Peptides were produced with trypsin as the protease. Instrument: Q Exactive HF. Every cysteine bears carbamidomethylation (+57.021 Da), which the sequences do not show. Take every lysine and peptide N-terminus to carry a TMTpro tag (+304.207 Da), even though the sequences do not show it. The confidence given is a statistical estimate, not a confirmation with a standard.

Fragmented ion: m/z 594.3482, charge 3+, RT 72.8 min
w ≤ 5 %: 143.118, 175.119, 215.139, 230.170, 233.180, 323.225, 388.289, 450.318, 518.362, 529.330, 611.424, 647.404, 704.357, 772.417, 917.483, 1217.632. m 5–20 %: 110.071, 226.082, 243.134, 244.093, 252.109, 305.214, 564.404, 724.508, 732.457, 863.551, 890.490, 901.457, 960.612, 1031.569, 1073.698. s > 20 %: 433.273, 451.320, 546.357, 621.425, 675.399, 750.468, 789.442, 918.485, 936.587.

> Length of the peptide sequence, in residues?
The peptide is 10 residues long.

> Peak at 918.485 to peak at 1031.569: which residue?
The gap equals 113.084 and corresponds to leucine or isoleucine (L/I), which has a residue mass of 113.084.

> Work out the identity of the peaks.
215.139 = internal LE-CO | 226.082 = internal EN-H2O | 243.134 = internal LE | 244.093 = internal EN | 305.214 = intact tag | 433.273 = b1 | 451.320 = y1 | 518.362 = a2 | 529.330 = b2-NH3 | 546.357 = b2 | 564.404 = y2 | 621.425 = y3 | 647.404 = a3 | 675.399 = b3 | 732.457 = y4-H2O | 750.468 = y4 | 772.417 = b4-NH3 | 789.442 = b4 | 863.551 = y5 | 890.490 = a5 | 901.457 = b5-NH3 | 918.485 = b5 | 1031.569 = b6 | 1217.632 = b8

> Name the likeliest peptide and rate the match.
#1 QLENELEGLK (high)

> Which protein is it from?
Serine/threonine-protein kinase MRCK alpha (Cdc42bpa, O54874), residues 658 to 667.

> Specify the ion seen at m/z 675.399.
The peak at m/z 675.399 is assigned to b3, which represents the first 3 residues (QLE), charge 1+.